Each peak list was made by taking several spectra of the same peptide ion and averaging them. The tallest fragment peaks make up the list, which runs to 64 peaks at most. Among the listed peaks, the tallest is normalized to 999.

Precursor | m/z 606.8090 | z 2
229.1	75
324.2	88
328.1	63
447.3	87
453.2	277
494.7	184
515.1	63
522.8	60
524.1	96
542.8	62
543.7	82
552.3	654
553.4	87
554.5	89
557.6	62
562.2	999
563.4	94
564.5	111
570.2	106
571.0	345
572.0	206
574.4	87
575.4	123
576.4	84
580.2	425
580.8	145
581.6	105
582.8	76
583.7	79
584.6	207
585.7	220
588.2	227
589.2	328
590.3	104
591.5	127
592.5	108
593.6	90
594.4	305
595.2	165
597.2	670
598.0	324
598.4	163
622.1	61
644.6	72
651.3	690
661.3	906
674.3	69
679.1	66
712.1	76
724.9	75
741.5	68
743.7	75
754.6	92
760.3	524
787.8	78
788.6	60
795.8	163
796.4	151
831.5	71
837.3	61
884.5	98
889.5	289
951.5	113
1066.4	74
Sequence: Q(pyro)IVEVVDNADK
Reliability: firm, 99%
Elemental formula: C52H85N13O20 | Protein's organism: Schizosaccharomyces pombe | Order not fixed by the main ion series: Q1-I2, N8-A9
Peak identities:
229.1	75 (?)
324.2	88 (b3)
328.1	63 (?)
447.3	87 (y4)
453.2	277 (b4)
494.7	184 (y9²⁺)
515.1	63 (?)
522.8	60 (?)
524.1	96 (?)
542.8	62 (?)
543.7	82 (?)
552.3	654 (b5)
553.4	87 (b5 13C)
554.5	89 (?)
557.6	62 (?)
562.2	999 (y5)
563.4	94 (?)
564.5	111 (?)
570.2	106 (?)
571.0	345 (?)
572.0	206 (?)
574.4	87 (?)
575.4	123 (?)
576.4	84 (?)
580.2	425 (?)
580.8	145 (?)
581.6	105 (?)
582.8	76 (?)
583.7	79 (?)
584.6	207 (?)
585.7	220 (?)
588.2	227 (?)
589.2	328 (?)
590.3	104 (?)
591.5	127 (?)
592.5	108 (?)
593.6	90 (?)
594.4	305 (?)
595.2	165 (?)
597.2	670 (?)
598.0	324 (?)
598.4	163 (?)
622.1	61 (?)
644.6	72 (?)
651.3	690 (b6)
661.3	906 (y6)
674.3	69 (?)
679.1	66 (?)
712.1	76 (?)
724.9	75 (?)
741.5	68 (?)
743.7	75 (?)
754.6	92 (?)
760.3	524 (y7)
787.8	78 (?)
788.6	60 (?)
795.8	163 (?)
796.4	151 (?)
831.5	71 (?)
837.3	61 (?)
884.5	98 (?)
889.5	289 (y8)
951.5	113 (b9)
1066.4	74 (b10)

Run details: Sampled organism(s): Schizosaccharomyces pombe. Fragmentation mode: CID. Low-resolution MS/MS; allow 0.5 m/z on fragment masses.